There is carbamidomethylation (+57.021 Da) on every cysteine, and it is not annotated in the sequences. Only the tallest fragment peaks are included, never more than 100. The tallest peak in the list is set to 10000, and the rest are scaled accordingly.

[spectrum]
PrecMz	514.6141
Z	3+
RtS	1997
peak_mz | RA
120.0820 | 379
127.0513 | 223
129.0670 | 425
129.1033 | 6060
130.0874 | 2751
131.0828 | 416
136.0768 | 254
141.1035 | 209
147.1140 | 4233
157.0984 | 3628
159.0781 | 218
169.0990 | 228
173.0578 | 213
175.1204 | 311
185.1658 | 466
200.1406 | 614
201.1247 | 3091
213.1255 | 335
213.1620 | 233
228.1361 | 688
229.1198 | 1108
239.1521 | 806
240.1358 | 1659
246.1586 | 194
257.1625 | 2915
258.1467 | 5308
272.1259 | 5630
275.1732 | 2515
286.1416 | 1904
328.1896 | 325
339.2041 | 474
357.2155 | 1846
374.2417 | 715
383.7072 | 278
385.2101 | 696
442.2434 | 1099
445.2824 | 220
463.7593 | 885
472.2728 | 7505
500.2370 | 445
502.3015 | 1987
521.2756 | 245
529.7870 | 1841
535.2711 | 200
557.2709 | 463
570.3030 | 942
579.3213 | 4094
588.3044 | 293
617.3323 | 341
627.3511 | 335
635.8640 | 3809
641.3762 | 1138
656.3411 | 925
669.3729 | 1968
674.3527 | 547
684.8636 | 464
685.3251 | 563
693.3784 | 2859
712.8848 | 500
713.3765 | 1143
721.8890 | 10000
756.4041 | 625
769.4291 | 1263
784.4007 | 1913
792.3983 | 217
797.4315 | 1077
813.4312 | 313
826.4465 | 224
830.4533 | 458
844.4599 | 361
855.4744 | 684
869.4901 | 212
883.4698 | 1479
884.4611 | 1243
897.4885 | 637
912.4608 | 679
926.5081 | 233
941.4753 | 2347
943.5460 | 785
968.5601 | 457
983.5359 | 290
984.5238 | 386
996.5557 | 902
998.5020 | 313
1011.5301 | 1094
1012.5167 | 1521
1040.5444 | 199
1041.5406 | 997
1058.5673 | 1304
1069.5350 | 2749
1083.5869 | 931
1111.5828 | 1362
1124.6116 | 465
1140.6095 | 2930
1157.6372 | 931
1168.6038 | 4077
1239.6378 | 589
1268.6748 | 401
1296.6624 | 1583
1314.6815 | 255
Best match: VGDIVDIRGN(+0.98)GAVQK - 90%
PTMs: deamidation on N10 | Molecular formula: C65H112N20O23 | Monoisotopic mass: 1540.8209 Da | From protein: Large ribosomal subunit protein eL21 (LOC113508567, A0A7E5X4C0) | Organism: Trichoplusia ni | Measured neutral mass: 1540.820 Da | Order not shown by the fragments: none
Peak assignments: {"internal-GA": 129.0670, "a2": 129.1033, "y1-NH3": 130.0874, "y1": 147.1140, "b2": 157.0984, "internal-GD": 173.0578, "internal-IV-CO": 185.1658, "internal-VQ-CO": 200.1406, "internal-DI-CO": 201.1247, "internal-IV": 213.1620, "internal-VQ": 228.1361, "internal-DI": 229.1198, "y2-H2O": 257.1625, "y2-NH3": 258.1467, "b3": 272.1259, "y2": 275.1732, "internal-GDI": 286.1416, "internal-DIV": 328.1896, "y3-NH3": 357.2155, "y3": 374.2417, "b4": 385.2101, "internal-DIRG": 442.2434, "y4": 445.2824, "y9-NH3^2+": 463.7593, "y9^2+": 472.2728, "y5": 502.3015, "y10-NH3^2+": 521.2756, "y10^2+": 529.7870, "y11^2+": 579.3213, "y6": 617.3323, "y12-NH3^2+": 627.3511, "y12^2+": 635.8640, "y7": 674.3527, "y13-NH3^2+": 684.8636, "y13^2+": 693.3784, "y14-H2O^2+": 712.8848, "y14-NH3^2+": 713.3765, "y14^2+": 721.8890, "y8-NH3": 813.4312, "y8": 830.4533, "y9-NH3": 926.5081, "y9": 943.5460, "b10": 1040.5444, "y10-NH3": 1041.5406, "y10": 1058.5673, "y11-NH3": 1140.6095, "y11": 1157.6372, "b12": 1168.6038}

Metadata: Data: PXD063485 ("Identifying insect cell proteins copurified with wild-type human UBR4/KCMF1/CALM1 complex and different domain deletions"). The sample derives from Trichoplusia ni. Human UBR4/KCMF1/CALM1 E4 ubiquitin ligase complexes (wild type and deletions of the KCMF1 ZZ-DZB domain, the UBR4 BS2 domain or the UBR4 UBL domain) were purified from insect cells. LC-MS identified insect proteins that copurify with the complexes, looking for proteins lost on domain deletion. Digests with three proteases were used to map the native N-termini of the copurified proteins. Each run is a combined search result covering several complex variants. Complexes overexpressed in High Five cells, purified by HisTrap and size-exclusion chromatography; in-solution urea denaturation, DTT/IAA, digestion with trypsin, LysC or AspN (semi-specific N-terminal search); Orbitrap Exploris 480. Sample details: strain: High Five cells; material: purified recombinant human UBR4/KCMF1/CALM1 complex with copurified insect proteins; extract: HisTrap affinity and size-exclusion purification. The protease used was trypsin. The instrument was Orbitrap Exploris 480, and the fragmentation method was HCD.